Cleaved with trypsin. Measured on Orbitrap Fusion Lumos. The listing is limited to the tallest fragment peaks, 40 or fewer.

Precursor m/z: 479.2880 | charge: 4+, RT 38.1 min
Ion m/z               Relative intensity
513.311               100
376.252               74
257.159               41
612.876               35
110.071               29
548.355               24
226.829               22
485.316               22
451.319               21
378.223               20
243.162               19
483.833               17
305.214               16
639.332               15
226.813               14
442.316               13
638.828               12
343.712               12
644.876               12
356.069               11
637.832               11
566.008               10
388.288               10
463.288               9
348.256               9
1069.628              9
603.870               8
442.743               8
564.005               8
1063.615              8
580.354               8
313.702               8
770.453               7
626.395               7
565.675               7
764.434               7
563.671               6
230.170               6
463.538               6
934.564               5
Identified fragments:
110.07 → Imm-H
257.16 → b2²⁺
305.21 → whole tag
313.70 → b3²⁺
348.26 → a1
376.25 → b1
378.22 → b4²⁺
442.32 → y2²⁺
442.74 → b5²⁺
451.32 → y1
463.29 → p-CH4SO⁴⁺
463.54 → p-CH4SO⁴⁺ iso1
485.32 → a2
513.31 → b2
548.36 → y4-CH4SO²⁺
580.35 → y4²⁺
612.88 → y5-CH4SO²⁺
626.40 → b3
644.88 → y5²⁺
Candidate peptides: {"(+304.21)-AHIEEM(+15.99)K(+304.21)K(+304.21)": "firm, 99%"}
Modified residues: a TMTpro tag on the N-terminus, oxidation on M6, a TMTpro tag on K7 and a TMTpro tag on K8 | Elemental formula: C66[13C]21H147N15[15N]6O23S | Precursor mass error: +0.2 ppm | Matched intensity: 67% | Bond coverage: 7 of 7 | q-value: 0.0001 | Order not fixed by the main ion series: none